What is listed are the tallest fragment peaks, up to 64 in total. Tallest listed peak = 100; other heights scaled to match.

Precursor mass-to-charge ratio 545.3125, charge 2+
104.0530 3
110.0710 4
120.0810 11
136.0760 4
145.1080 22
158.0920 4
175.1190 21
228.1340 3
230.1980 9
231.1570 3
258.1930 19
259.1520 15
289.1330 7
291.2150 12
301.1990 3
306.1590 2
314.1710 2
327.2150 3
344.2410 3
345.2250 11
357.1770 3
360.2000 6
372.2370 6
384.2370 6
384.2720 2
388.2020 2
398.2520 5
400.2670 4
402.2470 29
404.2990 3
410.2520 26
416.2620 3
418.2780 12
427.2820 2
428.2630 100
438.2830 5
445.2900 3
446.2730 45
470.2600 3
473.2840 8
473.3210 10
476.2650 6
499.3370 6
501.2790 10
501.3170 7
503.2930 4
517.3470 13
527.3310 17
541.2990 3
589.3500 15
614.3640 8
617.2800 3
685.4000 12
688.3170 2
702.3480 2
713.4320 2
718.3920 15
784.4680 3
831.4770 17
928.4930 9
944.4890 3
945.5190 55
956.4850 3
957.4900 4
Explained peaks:
m/z 175.12: y1 +R
m/z 306.16: y2 +M
m/z 476.27: y4 +AV
m/z 589.35: y5 +L
m/z 718.39: y6 +E
m/z 831.48: y7 +I
m/z 259.15: b1 +[+144.1021]-N
m/z 372.24: b2 +I
m/z 501.28: b3 +E
m/z 614.36: b4 +L
m/z 685.40: b5 +A
m/z 784.47: b6 +V
m/z 158.09: y1-NH3
m/z 289.13: y2-NH3
m/z 388.20: y3-NH3
m/z 231.16: a1
m/z 344.24: a2
m/z 473.28: a3
m/z 314.17: int. ELA
m/z 104.05: imm. M
m/z 145.11: tag ion
Leading candidate: [+144.1021]-NIELAVMR, probability 0.99
Modified residues: an iTRAQ 4-plex tag on the N-terminus
Theoretical neutral mass: 1088.6134 Da
Bonds covered: 7 of 7
Source protein: Proteasome subunit alpha type-7 (Psma7, Q9Z2U0)

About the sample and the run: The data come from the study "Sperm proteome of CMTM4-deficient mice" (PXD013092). Sample species: Mus musculus. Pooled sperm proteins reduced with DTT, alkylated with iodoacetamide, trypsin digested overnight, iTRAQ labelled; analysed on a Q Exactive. Sample conditions: material: sperm; itraq mix: Cmtm4 knockout and wild type. Peptides were generated by digestion with trypsin. MS used: Q Exactive.